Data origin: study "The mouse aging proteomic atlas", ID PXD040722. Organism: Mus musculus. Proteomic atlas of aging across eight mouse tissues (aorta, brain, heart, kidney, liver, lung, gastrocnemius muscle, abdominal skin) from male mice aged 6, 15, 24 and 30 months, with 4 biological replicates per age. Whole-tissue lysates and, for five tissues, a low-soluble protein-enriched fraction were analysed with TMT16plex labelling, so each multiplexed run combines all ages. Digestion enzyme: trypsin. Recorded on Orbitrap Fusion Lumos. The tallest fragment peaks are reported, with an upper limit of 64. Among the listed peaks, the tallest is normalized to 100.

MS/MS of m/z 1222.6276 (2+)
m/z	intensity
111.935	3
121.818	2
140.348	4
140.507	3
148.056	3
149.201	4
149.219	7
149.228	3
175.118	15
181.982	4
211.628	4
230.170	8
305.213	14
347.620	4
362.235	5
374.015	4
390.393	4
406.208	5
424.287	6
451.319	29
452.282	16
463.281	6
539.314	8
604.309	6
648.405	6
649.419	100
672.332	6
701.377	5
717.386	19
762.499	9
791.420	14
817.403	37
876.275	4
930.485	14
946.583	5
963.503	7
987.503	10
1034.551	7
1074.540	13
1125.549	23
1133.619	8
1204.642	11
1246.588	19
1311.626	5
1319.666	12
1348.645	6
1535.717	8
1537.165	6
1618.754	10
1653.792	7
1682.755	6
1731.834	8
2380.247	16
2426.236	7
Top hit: (+304.21)-FSYDLGSGDTSTM(+15.99)IPTK(+304.21) (prob. 0.99)
Monoisotopic mass: 2443.2438 Da | Mass error: -1.3 ppm | Intensity explained: 54% | Bond coverage: 11 of 16 | Source protein: Laminin subunit alpha-2 (Lama2, Q60675) | Position in protein: 2821-2837 | Organism: Mus musculus | Observed mass: 2443.241 Da
Interpreted peaks:
whole tag 305.21
a1 424.29
y1 451.32
b1 452.28
b2 539.31
y3 649.42
y4 762.50
b4 817.40
b5 930.49
y6-CH4SO 946.58
b6 987.50
b7 1074.54
b9 1246.59
b12 1535.72
b13-CH4SO 1618.75
b13 1682.76
b14-CH4SO 1731.83